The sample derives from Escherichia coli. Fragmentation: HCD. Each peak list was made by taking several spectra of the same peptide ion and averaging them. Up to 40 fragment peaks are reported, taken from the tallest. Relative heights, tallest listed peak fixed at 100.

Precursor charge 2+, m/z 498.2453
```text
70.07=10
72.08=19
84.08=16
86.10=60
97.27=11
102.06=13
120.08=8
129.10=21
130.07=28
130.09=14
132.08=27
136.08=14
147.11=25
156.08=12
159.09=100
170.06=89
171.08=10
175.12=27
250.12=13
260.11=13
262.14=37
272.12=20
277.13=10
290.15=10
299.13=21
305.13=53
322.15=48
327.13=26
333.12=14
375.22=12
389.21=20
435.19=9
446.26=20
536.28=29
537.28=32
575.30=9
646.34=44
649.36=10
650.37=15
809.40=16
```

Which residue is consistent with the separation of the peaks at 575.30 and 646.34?
The observed gap, 71.04, agrees with the residue mass of alanine (A), 71.04.

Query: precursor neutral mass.
Multiplying (m/z − 1.00728) by 2 gives a neutral mass of 994.476 Da.

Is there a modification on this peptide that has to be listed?
No reportable modification.

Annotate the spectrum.
m/z 147.11: y1
m/z 262.14: y2
m/z 375.22: y3
m/z 446.26: y4
m/z 575.30: y5
m/z 646.34: y6
m/z 809.40: y7
m/z 129.10: y1-18
m/z 130.09: y1-17
m/z 322.15: a2
m/z 272.12: internal AEA
m/z 435.19: internal YAEA
m/z 84.08: K-17 immonium
m/z 86.10: L/I immonium
m/z 102.06: E immonium
m/z 136.08: Y immonium
m/z 159.09: W immonium

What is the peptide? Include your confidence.
1. WYAEAIDK	0.99

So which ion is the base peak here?
m/z 159.09 is due to W immonium, that is, the immonium ion of tryptophan.

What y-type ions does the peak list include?
y1, y2, y3, y4, y5, y6 and y7.